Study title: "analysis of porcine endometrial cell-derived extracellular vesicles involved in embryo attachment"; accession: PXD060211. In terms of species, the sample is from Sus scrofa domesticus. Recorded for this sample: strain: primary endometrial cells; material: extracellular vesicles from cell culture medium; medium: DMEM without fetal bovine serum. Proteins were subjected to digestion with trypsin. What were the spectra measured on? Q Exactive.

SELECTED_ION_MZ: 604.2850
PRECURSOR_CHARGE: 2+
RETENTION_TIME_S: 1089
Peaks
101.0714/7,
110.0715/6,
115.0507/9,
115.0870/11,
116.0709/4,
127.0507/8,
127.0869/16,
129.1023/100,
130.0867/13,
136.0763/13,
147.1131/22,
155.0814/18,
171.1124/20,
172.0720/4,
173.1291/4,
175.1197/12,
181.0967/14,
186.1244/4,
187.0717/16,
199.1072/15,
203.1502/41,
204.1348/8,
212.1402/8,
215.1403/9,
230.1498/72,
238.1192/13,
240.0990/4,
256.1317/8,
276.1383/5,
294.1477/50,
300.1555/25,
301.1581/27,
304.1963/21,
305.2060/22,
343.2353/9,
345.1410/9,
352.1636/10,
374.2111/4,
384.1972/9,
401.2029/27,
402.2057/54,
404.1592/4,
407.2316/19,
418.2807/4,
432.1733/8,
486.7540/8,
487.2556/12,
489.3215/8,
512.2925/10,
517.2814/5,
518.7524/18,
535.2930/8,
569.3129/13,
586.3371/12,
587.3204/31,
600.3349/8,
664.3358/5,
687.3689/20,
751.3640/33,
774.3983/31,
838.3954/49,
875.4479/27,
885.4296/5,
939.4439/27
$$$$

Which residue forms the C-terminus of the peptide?
Lysine, written K.

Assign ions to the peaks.
101.0714 -> Q immonium | 115.0507 -> b2 | 129.1023 -> y1-H2O | 130.0867 -> y1-NH3 | 147.1131 -> y1 | 172.0720 -> b3 | 230.1498 -> y2-CH4SO | 276.1383 -> y2-H2O | 294.1477 -> y2 | 343.2353 -> y3-CH4SO | 345.1410 -> internal SEQ | 352.1636 -> b5-H2O | 407.2316 -> y3 | 432.1733 -> internal SSEQ | 486.7540 -> y9-CH4SO++ | 517.2814 -> y4-H2O | 518.7524 -> y9++ | 535.2930 -> y4 | 600.3349 -> y5-CH4SO | 664.3358 -> y5 | 687.3689 -> y6-CH4SO | 751.3640 -> y6 | 774.3983 -> y7-CH4SO | 838.3954 -> y7 | 875.4479 -> y8-CH4SO | 939.4439 -> y8

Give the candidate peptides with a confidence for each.
#1 GGGPTSSEQIM(ox)K (prob. 99%)

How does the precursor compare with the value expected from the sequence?
From the calculated m/z, 604.2848, an error of +0.3 ppm follows.

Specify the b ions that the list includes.
b2 and b3.

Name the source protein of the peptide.
Apoptosis regulator BAX (BAX, A0A4X1W1A2), residues 10 to 21.